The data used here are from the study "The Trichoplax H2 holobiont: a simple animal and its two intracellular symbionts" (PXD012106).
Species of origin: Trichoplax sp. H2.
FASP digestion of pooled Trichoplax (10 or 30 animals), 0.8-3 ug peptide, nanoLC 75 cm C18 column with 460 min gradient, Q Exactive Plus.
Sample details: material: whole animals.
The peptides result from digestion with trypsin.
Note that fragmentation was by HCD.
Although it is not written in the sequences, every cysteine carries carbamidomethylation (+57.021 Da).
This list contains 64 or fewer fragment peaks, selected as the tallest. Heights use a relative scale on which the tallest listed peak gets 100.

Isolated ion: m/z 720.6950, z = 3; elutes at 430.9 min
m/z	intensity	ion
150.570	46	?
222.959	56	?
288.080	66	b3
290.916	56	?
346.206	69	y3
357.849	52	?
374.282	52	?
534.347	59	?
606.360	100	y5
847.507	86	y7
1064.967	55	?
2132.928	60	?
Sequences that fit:
* DGDFFLSESIAMIQFLAQK - 60%
Measured neutral mass: 2159.063 Da